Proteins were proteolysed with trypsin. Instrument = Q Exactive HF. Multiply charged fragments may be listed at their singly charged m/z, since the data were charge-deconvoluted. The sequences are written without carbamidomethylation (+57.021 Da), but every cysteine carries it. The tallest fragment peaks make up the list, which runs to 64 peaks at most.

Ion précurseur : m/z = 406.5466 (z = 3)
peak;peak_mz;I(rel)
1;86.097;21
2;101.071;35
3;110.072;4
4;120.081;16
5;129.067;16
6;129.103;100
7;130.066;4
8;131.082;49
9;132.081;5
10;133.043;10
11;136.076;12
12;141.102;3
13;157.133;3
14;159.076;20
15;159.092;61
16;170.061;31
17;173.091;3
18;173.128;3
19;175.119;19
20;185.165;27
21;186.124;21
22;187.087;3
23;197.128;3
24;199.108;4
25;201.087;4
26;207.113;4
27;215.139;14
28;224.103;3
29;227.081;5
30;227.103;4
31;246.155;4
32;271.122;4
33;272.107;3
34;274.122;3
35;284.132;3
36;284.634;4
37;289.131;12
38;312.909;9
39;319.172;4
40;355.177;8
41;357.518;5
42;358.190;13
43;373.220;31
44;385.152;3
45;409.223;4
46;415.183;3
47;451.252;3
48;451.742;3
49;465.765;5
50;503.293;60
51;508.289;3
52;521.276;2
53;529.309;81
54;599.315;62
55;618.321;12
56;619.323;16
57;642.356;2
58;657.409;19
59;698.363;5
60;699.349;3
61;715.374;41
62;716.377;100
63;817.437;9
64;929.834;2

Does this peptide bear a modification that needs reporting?
No modification to report.

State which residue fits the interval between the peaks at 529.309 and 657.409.
The two peaks differ by 128.100; this matches lysine (K), residue mass 128.095.

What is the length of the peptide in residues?
Number of residues: 11.

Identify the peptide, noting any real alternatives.
SAELCKPLGSR
Conf.: 99%

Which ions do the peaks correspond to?
imm L/I: 86.097
a2: 131.082
imm C(cam): 133.043
b2: 159.076
y1: 175.119
y3: 319.172
y7++: 409.223
y8++: 465.765
y9-H2O++: 521.276
y5: 529.309
y6: 657.409
y7: 817.437

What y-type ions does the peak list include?
y1, y3, y5, y6, y7 and y8.

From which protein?
Ubiquitin-activating enzyme E1 1 (VDGE_00422, A0A444S8R7), residues 414 to 424; number of other genes with the same peptide: 1.

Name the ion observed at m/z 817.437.
At m/z 817.437: y7, corresponding to the last 7 residues (CKPLGSR), charge 1+.